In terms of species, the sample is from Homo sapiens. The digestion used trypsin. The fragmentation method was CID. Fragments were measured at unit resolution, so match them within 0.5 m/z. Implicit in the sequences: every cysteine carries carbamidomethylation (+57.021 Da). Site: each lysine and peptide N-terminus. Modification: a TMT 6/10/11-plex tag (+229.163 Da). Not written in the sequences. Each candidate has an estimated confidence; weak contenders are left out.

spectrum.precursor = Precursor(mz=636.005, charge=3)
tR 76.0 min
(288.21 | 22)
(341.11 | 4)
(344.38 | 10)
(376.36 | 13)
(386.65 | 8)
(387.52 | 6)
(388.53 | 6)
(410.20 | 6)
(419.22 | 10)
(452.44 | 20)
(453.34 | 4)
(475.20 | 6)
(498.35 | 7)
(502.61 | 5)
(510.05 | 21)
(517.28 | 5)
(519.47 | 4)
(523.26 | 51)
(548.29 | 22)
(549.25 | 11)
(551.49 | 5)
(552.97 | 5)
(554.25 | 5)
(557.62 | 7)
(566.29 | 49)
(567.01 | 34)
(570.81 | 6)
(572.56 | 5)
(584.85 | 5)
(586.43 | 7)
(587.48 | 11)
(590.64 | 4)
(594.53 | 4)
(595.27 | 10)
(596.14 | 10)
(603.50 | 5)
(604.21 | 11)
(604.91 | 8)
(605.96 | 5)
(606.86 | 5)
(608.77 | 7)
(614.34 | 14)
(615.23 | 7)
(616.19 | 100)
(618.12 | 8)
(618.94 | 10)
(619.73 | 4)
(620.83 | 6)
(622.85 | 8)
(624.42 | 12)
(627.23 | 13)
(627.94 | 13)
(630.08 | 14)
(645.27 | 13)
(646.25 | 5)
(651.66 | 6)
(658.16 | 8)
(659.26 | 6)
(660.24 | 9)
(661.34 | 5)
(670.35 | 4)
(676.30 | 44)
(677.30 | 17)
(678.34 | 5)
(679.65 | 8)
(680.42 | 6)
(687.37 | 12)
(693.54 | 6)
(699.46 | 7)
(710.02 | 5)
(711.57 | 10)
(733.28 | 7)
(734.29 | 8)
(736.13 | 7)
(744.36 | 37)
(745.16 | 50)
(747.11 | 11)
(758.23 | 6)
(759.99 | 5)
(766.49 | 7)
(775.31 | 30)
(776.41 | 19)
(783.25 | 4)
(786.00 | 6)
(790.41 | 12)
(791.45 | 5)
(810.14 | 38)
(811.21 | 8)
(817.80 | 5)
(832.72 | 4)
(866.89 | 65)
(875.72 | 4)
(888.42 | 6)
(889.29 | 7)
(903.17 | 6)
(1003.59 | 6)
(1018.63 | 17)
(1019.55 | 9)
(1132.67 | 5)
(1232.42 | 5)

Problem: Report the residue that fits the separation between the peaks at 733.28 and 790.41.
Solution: The separation is 57.13, consistent with glycine (G) at residue mass 57.02.

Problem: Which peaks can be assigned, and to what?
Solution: {"616.19": "b9++", "866.89": "b13++", "566.29": "b8++", "676.30": "y5", "810.14": "b12++", "744.36": "b11++", "775.31": "y6", "288.21": "y2", "548.29": "y4", "510.05": "b7++", "452.44": "b6++", "776.41": "y6 isotope", "677.30": "y5 isotope", "1018.63": "b7", "630.08": "prec-H2O+++", "614.34": "b3-H2O", "790.41": "b5", "587.48": "y10++", "549.25": "y4 isotope", "419.22": "y3", "1019.55": "b7 isotope", "733.28": "b4", "615.23": "b3-H2O isotope", "1003.59": "y8", "888.42": "y7", "791.45": "b5 isotope"}

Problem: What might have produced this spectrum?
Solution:
1. ECITGLDLVQEMIR (high)

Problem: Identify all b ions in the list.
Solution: b4, b5, b6, b7, b8, b9, b11, b12 and b13.

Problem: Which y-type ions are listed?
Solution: y2, y3, y4, y5, y6, y7, y8 and y10.